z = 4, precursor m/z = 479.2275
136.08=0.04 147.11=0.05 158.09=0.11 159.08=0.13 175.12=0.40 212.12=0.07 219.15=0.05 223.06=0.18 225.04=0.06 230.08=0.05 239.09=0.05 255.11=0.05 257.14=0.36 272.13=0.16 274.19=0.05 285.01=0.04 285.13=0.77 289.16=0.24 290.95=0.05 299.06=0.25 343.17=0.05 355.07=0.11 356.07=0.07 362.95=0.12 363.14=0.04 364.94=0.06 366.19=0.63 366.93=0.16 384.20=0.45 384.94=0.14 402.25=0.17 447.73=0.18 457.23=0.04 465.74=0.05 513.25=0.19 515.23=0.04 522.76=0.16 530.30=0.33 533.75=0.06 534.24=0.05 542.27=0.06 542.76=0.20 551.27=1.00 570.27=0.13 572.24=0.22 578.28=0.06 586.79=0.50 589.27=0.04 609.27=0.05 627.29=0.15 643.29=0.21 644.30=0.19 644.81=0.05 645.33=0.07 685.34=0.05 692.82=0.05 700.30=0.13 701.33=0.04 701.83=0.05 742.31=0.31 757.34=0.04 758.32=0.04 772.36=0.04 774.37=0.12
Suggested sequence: HFVEGGDAGNREDQINR
Posterior probability: 0.99
Intensity explained: 68% | Protein: Large ribosomal subunit protein uL30 (RPL7, P18124) | Location: 226-242
What each peak is:
  158.09 y1-17
  175.12 y1
  230.08 int GGD
  257.14 a2
  272.13 y2-17
  285.13 b2
  289.16 y2
  366.19 b3-18
  384.20 b3
  402.25 y3
  457.23 y7-17(2+)
  465.74 y7(2+)
  522.76 y8(2+)
  530.30 y4
  542.27 y9-18(2+)
  542.76 y9-17(2+)
  551.27 y9(2+)
  570.27 b5
  578.28 y10-17(2+)
  586.79 y10(2+)
  627.29 b6
  644.30 y11(2+)
  645.33 y5
  692.82 y13-17(2+)
  701.33 y13(2+)
  701.83 y13(2+) iso1
  742.31 b7
  757.34 y6-17
  774.37 y6

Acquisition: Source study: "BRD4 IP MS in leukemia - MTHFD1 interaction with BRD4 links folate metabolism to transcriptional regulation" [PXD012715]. Source organism: Homo sapiens. Recorded for this sample: material: nuclear extract of leukemia cells; treatment: anti-BRD4 pull-down; extract: BRD4 immunopurification, on-bead digest. Digestion: trypsin. Setup: Q Exactive, HCD.